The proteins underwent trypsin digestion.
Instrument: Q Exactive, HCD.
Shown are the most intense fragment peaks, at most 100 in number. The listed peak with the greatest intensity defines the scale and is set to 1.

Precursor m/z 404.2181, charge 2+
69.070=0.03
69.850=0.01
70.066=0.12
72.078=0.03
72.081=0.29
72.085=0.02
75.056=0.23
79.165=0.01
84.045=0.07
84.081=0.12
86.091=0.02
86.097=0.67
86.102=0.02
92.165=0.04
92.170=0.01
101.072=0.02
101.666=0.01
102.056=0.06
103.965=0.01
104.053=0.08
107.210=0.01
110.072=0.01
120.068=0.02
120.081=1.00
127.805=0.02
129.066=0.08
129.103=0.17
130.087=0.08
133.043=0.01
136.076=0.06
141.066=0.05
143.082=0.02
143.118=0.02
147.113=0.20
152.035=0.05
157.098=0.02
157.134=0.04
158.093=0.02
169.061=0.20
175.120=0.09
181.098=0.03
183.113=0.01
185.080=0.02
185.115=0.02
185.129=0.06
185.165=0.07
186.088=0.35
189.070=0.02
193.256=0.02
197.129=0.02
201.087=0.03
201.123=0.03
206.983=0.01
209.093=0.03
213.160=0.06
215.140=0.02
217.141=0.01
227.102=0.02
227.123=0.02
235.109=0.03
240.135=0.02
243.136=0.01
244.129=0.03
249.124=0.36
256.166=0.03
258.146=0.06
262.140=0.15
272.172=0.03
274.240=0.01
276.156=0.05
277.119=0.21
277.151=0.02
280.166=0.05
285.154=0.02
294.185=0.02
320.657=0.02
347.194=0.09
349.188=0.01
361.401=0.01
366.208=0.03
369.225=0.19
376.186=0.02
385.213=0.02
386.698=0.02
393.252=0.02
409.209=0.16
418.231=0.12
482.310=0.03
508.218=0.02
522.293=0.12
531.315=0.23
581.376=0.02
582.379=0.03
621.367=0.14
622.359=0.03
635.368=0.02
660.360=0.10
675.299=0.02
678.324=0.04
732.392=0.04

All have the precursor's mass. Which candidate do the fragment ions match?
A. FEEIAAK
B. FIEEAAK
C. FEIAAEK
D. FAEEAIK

Answer: C, FEIAAEK. Tally of matched b and y ions: 4 for A, 3 for B, 7 for C and 2 for D.

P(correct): 99%
Identified fragments: F immonium at 120.081, L/I immonium at 86.097, a2 at 249.124, y5 at 531.315, b2 at 277.119, y1 at 147.113, y1-H2O at 129.103, y4 at 418.231, K-NH3 immonium at 84.081, y6 at 660.360, y3 at 347.194, y1-NH3 at 130.087, E-H2O immonium at 84.045, y2-H2O at 258.146, E immonium at 102.056, internal IA at 185.129, y2 at 276.156, internal IA-CO at 157.134, internal AE at 201.087, internal IAA at 256.166, internal EI-CO at 215.140, internal AA at 143.082, internal EI at 243.136
Probable co-eluting peptide: GQVLFDK, 2+, precursor 403.73. Ions: b2 at 186.088, y2 at 262.140, b3 at 285.154, y3 at 409.209, y4 at 522.293, y5 at 621.367